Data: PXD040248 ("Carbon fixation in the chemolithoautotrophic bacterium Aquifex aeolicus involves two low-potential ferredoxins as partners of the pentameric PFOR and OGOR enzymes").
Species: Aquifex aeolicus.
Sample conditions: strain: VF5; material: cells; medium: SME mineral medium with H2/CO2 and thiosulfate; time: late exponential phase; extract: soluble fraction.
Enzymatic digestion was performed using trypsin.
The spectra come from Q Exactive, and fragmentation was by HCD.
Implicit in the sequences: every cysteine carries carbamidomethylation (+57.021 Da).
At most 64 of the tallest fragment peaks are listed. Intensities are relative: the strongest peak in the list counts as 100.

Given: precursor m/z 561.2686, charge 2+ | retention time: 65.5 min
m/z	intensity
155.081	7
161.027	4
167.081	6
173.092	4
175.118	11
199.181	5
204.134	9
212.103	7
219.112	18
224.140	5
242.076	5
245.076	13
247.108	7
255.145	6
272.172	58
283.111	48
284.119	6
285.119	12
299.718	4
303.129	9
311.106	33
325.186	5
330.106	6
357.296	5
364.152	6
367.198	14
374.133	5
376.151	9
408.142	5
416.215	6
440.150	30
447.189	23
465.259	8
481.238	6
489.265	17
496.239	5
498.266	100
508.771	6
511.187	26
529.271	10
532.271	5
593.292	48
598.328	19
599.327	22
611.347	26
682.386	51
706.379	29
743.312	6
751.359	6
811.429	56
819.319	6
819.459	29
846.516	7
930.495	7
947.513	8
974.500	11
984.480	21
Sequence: M(+15.99)YEAIPEPR
Confidence: firm
Mods: oxidation on M1; Precursor mass error: +0.3 ppm; Intensity explained: 56%; Bond coverage: 7 of 8; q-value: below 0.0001; From protein: Polyribonucleotide nucleotidyltransferase (pnp, O66593); Protein positions: 538-546; Organism: Aquifex aeolicus; Measured neutral mass: 1120.523 Da
Peaks accounted for:
155.081	7	?
161.027	4	?
167.081	6	?
173.092	4	?
175.118	11	y1
199.181	5	?
204.134	9	?
212.103	7	?
219.112	18	?
224.140	5	?
242.076	5	?
245.076	13	?
247.108	7	b2-CH4SO
255.145	6	y2-NH3
272.172	58	y2
283.111	48	a2
284.119	6	?
285.119	12	?
299.718	4	?
303.129	9	?
311.106	33	b2
325.186	5	?
330.106	6	?
357.296	5	?
364.152	6	int. YEA
367.198	14	?
374.133	5	?
376.151	9	b3-CH4SO
408.142	5	?
416.215	6	?
440.150	30	b3
447.189	23	b4-CH4SO
465.259	8	?
481.238	6	y4-NH3
489.265	17	?
496.239	5	?
498.266	100	y4
508.771	6	?
511.187	26	b4
529.271	10	precursor-CH4SO^2+
532.271	5	?
593.292	48	?
598.328	19	?
599.327	22	?
611.347	26	y5
682.386	51	y6
706.379	29	?
743.312	6	?
751.359	6	?
811.429	56	y7
819.319	6	?
819.459	29	?
846.516	7	?
930.495	7	?
947.513	8	?
974.500	11	y8
984.480	21	?